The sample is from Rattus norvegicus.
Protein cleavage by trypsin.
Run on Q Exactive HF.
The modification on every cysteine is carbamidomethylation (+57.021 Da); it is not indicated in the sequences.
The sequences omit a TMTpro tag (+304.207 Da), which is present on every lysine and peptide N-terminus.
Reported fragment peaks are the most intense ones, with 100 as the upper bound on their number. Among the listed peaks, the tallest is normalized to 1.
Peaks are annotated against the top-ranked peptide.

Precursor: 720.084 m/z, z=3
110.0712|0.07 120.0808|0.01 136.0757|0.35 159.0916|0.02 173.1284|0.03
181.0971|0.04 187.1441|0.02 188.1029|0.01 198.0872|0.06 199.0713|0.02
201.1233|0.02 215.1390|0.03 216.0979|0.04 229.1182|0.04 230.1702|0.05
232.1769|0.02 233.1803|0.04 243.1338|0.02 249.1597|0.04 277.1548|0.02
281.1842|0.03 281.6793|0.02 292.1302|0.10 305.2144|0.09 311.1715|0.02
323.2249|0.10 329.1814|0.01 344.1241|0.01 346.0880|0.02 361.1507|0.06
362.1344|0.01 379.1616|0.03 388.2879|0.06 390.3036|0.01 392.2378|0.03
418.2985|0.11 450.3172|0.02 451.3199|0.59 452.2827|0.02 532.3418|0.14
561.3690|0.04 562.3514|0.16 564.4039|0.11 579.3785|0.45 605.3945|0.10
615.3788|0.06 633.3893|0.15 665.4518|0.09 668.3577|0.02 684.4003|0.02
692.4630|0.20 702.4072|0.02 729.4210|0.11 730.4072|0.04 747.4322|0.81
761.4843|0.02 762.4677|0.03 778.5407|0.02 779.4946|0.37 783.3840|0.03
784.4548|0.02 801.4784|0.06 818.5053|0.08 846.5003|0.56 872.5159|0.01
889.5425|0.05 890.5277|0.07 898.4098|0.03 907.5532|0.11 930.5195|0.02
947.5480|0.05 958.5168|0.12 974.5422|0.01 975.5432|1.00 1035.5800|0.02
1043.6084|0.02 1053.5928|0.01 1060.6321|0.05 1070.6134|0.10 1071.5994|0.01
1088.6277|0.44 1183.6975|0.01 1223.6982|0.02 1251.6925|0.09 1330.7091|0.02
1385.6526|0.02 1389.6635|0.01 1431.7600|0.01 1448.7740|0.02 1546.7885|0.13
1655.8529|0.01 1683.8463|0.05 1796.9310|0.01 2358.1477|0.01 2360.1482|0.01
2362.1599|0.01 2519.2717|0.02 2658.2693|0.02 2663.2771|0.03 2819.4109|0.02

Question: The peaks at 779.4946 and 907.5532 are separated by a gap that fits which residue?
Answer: Measured gap 128.0586 versus residue mass 128.0586: a match to glutamine (Q).

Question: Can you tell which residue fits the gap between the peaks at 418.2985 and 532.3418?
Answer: The difference is 114.0433, which corresponds to asparagine (N), residue mass 114.0429.

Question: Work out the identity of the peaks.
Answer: 136.0757 = imm. Y; 173.1284 = internal-SL-CO; 188.1029 = internal-NT-CO; 198.0872 = internal-NT-H2O; 201.1233 = internal-SL; 215.1390 = internal-EL-CO; 216.0979 = internal-NT; 229.1182 = internal-VE; 243.1338 = internal-EL; 249.1597 = internal-LY-CO; 277.1548 = internal-LY; 281.6793 = y2-NH3^2; 292.1302 = internal-YQ; 305.2144 = tag ion; 311.1715 = internal-QSL-H2O; 329.1814 = internal-QSL; 361.1507 = internal-YQS-H2O; 379.1616 = internal-YQS; 390.3036 = a1; 418.2985 = b1; 451.3199 = y1; 532.3418 = b2; 561.3690 = y2-H2O; 562.3514 = y2-NH3; 579.3785 = y2; 605.3945 = a3; 615.3788 = b3-H2O; 633.3893 = b3; 692.4630 = y3; 729.4210 = b4-H2O; 730.4072 = b4-NH3; 747.4322 = b4; 761.4843 = y4-H2O; 762.4677 = y4-NH3; 779.4946 = y4; 818.5053 = a5; 846.5003 = b5; 889.5425 = y5-H2O; 890.5277 = y5-NH3; 907.5532 = y5; 947.5480 = a6; 958.5168 = b6-NH3; 975.5432 = b6; 1053.5928 = y6-NH3; 1060.6321 = a7; 1070.6134 = y6; 1071.5994 = b7-NH3; 1088.6277 = b7; 1183.6975 = y7; 1223.6982 = a8; 1251.6925 = b8; 1448.7740 = b10-H2O

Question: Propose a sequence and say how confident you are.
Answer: LNTNVELYQSLQK
Assignment confidence: high, 99%

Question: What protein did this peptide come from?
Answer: Mitochondrial intermediate peptidase (Mipep, Q01992), residues 150 to 162.

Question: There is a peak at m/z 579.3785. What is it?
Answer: The peak at m/z 579.3785 is y2: the last 2 residues (QK), charge 1+.

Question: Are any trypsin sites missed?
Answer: No.